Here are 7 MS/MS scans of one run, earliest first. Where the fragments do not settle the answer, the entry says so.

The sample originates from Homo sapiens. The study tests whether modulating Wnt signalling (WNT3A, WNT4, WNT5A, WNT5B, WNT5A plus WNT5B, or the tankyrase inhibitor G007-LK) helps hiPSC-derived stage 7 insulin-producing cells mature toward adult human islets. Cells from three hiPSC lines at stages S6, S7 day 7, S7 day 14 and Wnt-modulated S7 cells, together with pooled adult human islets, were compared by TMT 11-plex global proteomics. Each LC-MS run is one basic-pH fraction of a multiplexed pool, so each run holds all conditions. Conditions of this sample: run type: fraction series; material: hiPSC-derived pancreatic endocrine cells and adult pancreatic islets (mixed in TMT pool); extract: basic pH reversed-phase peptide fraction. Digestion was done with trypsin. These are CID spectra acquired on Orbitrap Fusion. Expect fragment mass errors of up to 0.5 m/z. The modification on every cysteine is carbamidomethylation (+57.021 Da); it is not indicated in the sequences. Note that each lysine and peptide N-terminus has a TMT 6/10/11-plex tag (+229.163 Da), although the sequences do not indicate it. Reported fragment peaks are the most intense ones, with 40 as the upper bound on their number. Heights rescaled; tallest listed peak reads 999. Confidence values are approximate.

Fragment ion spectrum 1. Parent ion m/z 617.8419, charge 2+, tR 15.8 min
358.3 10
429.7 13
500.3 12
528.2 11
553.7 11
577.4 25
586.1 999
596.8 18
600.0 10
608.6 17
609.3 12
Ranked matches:
1. QAVM[Oxidation]NSALR (90%)
Fragment ions: -

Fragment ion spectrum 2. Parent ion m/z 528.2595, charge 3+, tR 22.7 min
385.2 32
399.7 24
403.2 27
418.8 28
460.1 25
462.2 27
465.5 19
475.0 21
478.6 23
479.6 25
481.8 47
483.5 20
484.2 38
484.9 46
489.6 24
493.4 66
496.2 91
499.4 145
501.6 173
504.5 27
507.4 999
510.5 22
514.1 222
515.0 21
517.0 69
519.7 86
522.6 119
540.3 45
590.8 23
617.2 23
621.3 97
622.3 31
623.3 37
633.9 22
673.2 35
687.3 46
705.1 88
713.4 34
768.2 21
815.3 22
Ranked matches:
1. YNNFQM[Oxidation]HLDR (99%)
Fragment ions:
385.2 32 n/a
399.7 24 n/a
403.2 27 y3
418.8 28 n/a
460.1 25 n/a
462.2 27 n/a
465.5 19 n/a
475.0 21 n/a
478.6 23 n/a
479.6 25 n/a
481.8 47 y7++
483.5 20 n/a
484.2 38 n/a
484.9 46 n/a
489.6 24 n/a
493.4 66 n/a
496.2 91 n/a
499.4 145 n/a
501.6 173 n/a
504.5 27 n/a
507.4 999 b2
510.5 22 n/a
514.1 222 n/a
515.0 21 n/a
517.0 69 n/a
519.7 86 n/a
522.6 119 n/a
540.3 45 y4
590.8 23 b7++
617.2 23 n/a
621.3 97 b3
622.3 31 b3 M+1
623.3 37 n/a
633.9 22 n/a
673.2 35 n/a
687.3 46 y5
705.1 88 b9++
713.4 34 n/a
768.2 21 n/a
815.3 22 y6

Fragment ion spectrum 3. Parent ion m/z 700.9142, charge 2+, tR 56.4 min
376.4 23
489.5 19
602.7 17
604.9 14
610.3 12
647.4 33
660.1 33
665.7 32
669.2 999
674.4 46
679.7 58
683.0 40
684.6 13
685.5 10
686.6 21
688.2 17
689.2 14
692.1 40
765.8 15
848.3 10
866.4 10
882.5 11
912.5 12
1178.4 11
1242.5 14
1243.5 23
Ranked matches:
1. SM[Oxidation]ATYILK (90%)
Fragment ions:
376.4 23 y1
489.5 19 n/a
602.7 17 n/a
604.9 14 n/a
610.3 12 n/a
647.4 33 n/a
660.1 33 n/a
665.7 32 n/a
669.2 999 n/a
674.4 46 n/a
679.7 58 n/a
683.0 40 n/a
684.6 13 n/a
685.5 10 n/a
686.6 21 n/a
688.2 17 n/a
689.2 14 n/a
692.1 40 p-H2O++
765.8 15 n/a
848.3 10 n/a
866.4 10 n/a
882.5 11 n/a
912.5 12 n/a
1178.4 11 n/a
1242.5 14 n/a
1243.5 23 n/a

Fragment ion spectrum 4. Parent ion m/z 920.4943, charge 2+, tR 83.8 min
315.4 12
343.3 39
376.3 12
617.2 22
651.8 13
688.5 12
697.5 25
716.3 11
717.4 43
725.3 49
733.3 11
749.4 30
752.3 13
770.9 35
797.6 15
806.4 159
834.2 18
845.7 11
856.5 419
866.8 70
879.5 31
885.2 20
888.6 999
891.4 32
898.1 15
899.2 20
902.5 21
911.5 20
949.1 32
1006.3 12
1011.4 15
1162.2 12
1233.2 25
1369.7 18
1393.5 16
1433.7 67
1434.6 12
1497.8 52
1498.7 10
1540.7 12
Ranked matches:
1. LPLM[Oxidation]ECVQM[Oxidation]TK (65%)
2. anything else (35%)
Fragment ions:
315.4 12 n/a
343.3 39 b1
376.3 12 y1
617.2 22 n/a
651.8 13 n/a
688.5 12 n/a
697.5 25 n/a
716.3 11 n/a
717.4 43 n/a
725.3 49 n/a
733.3 11 n/a
749.4 30 y10++
752.3 13 n/a
770.9 35 n/a
797.6 15 n/a
806.4 159 n/a
834.2 18 n/a
845.7 11 n/a
856.5 419 n/a
866.8 70 n/a
879.5 31 n/a
885.2 20 n/a
888.6 999 n/a
891.4 32 n/a
898.1 15 n/a
899.2 20 n/a
902.5 21 n/a
911.5 20 p-H2O++
949.1 32 n/a
1006.3 12 n/a
1011.4 15 n/a
1162.2 12 n/a
1233.2 25 n/a
1369.7 18 n/a
1393.5 16 n/a
1433.7 67 n/a
1434.6 12 n/a
1497.8 52 y10
1498.7 10 y10 M+1
1540.7 12 n/a

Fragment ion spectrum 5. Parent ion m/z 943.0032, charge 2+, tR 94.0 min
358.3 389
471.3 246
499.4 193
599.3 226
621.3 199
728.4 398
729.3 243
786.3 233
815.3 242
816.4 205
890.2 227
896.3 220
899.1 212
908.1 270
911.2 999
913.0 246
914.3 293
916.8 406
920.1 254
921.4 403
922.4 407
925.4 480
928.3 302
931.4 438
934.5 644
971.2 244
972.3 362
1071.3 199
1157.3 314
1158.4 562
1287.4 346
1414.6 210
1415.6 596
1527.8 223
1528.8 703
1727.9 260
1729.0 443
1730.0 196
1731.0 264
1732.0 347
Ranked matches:
1. QIQESVTFASQVYR (90%)
Fragment ions:
358.3 389 b1
471.3 246 b2
499.4 193 n/a
599.3 226 b3
621.3 199 n/a
728.4 398 b4
729.3 243 b4 M+1
786.3 233 n/a
815.3 242 b5
816.4 205 n/a
890.2 227 n/a
896.3 220 b6-H2O
899.1 212 n/a
908.1 270 n/a
911.2 999 n/a
913.0 246 n/a
914.3 293 b6
916.8 406 n/a
920.1 254 n/a
921.4 403 n/a
922.4 407 n/a
925.4 480 n/a
928.3 302 n/a
931.4 438 n/a
934.5 644 n/a
971.2 244 y8
972.3 362 n/a
1071.3 199 n/a
1157.3 314 y10
1158.4 562 n/a
1287.4 346 n/a
1414.6 210 y12
1415.6 596 n/a
1527.8 223 y13
1528.8 703 n/a
1727.9 260 n/a
1729.0 443 n/a
1730.0 196 n/a
1731.0 264 n/a
1732.0 347 n/a

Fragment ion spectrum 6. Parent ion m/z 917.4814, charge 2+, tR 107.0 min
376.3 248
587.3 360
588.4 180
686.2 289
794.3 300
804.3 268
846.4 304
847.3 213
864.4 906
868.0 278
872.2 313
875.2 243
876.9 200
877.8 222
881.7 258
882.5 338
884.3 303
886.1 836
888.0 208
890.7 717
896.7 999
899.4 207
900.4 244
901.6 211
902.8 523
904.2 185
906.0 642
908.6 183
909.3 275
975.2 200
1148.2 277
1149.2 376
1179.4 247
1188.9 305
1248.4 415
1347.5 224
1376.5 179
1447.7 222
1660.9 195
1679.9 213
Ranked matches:
1. SAAQVCLCLGQLER (90%)
Fragment ions:
376.3 248 n/a
587.3 360 b4
588.4 180 b4 M+1
686.2 289 b5
794.3 300 n/a
804.3 268 n/a
846.4 304 b6
847.3 213 b6 M+1
864.4 906 n/a
868.0 278 n/a
872.2 313 n/a
875.2 243 y7
876.9 200 n/a
877.8 222 n/a
881.7 258 n/a
882.5 338 n/a
884.3 303 n/a
886.1 836 n/a
888.0 208 n/a
890.7 717 n/a
896.7 999 n/a
899.4 207 n/a
900.4 244 n/a
901.6 211 n/a
902.8 523 n/a
904.2 185 n/a
906.0 642 n/a
908.6 183 p-H2O++
909.3 275 p-NH3++
975.2 200 n/a
1148.2 277 y9
1149.2 376 n/a
1179.4 247 n/a
1188.9 305 n/a
1248.4 415 n/a
1347.5 224 n/a
1376.5 179 n/a
1447.7 222 n/a
1660.9 195 n/a
1679.9 213 n/a

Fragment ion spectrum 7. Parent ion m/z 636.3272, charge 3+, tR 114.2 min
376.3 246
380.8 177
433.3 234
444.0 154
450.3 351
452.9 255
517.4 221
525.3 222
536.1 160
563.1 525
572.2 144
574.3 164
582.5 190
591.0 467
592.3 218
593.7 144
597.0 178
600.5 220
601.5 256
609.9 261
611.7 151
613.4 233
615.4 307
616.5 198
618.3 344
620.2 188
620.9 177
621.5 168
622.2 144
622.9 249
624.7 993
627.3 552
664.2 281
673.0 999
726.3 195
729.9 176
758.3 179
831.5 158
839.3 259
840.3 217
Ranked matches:
1. GVINM[Oxidation]GSYNYLGFAR (90%)
Fragment ions:
376.3 246 n/a
380.8 177 n/a
433.3 234 n/a
444.0 154 n/a
450.3 351 y4
452.9 255 b7++
517.4 221 n/a
525.3 222 n/a
536.1 160 n/a
563.1 525 y5
572.2 144 n/a
574.3 164 y10++
582.5 190 n/a
591.0 467 b9++
592.3 218 n/a
593.7 144 n/a
597.0 178 n/a
600.5 220 n/a
601.5 256 n/a
609.9 261 n/a
611.7 151 n/a
613.4 233 b4
615.4 307 n/a
616.5 198 n/a
618.3 344 n/a
620.2 188 n/a
620.9 177 n/a
621.5 168 n/a
622.2 144 n/a
622.9 249 n/a
624.7 993 n/a
627.3 552 n/a
664.2 281 n/a
673.0 999 b10++
726.3 195 y6
729.9 176 n/a
758.3 179 n/a
831.5 158 b13++
839.3 259 n/a
840.3 217 n/a